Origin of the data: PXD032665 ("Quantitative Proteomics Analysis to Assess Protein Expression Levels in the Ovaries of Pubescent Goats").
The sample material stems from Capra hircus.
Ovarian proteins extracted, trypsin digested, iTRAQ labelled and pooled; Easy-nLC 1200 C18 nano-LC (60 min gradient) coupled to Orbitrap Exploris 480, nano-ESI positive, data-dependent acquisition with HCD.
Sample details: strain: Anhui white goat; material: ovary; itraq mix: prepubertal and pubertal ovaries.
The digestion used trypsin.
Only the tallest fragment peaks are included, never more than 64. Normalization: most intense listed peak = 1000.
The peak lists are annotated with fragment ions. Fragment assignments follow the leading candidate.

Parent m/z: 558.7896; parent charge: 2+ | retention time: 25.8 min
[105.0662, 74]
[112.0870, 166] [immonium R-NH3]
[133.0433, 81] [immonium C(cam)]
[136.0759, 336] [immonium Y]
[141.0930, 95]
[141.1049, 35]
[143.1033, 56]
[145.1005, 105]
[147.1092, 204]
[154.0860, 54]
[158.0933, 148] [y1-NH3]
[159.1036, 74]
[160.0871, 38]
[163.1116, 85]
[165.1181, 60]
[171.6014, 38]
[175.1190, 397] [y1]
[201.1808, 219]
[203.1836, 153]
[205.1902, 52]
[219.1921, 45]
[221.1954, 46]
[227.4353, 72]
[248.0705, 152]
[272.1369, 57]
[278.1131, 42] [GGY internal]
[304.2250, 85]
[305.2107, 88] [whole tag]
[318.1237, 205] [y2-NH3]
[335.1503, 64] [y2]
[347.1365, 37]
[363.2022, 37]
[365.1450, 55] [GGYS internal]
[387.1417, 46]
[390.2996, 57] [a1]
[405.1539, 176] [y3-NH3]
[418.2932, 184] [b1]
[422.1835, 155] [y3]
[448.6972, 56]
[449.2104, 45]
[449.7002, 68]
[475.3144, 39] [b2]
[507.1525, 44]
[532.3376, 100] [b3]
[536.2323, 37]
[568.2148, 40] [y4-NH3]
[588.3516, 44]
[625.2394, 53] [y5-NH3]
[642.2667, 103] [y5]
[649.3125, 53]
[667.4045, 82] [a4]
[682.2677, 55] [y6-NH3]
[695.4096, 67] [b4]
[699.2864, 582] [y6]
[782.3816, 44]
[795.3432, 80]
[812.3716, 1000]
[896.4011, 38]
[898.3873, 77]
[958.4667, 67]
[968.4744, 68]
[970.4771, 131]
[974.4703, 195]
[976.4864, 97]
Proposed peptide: [iTRAQ8plex]-IGGYSC[Carbamidomethyl]R (confidence 0.99)
Modifications: an iTRAQ 8-plex tag on the N-terminus and carbamidomethylation on C6
Precursor error: -4.8 ppm
Share of listed intensity explained: 45%
Cleavages seen: 6 of 6
Neutral mass: 1115.565 Da
Order taken from the database: none